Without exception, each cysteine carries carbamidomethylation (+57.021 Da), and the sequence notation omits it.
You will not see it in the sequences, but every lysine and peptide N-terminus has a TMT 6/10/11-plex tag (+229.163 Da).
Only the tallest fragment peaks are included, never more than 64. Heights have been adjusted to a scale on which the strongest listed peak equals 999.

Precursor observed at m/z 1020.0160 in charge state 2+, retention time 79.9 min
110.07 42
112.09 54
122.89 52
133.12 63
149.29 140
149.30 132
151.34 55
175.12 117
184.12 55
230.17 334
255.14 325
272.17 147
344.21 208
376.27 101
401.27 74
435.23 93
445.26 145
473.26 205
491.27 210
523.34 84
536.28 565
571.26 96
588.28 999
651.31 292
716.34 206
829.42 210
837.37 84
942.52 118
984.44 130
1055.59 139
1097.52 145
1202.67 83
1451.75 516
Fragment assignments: 175.12 = y1, 272.17 = y2, 435.23 = y3, 536.28 = y4, 651.31 = y5, 837.37 = y7, 984.44 = y8, 1097.52 = y9, 1451.75 = y12, 344.21 = b1, 473.26 = b2, 588.28 = b3, 716.34 = b4, 829.42 = b5, 942.52 = b6, 1055.59 = b7, 1202.67 = b8, 255.14 = y2-NH3, 571.26 = b3-NH3, 445.26 = a2, 112.09 = R-NH3 immonium, 230.17 = tag ion
Call: NEN(deam)QLIIFADDTYPR [0.99]
Elemental formula: C88[13C]4H140N21[15N]O30 | Intensity explained: 84% | Bond coverage: 13 of 14 | Neutral mass: 2038.017 Da

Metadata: Organisms in this study: Homo sapiens and Mus musculus. Protein cleavage by trypsin. Fragmented by HCD.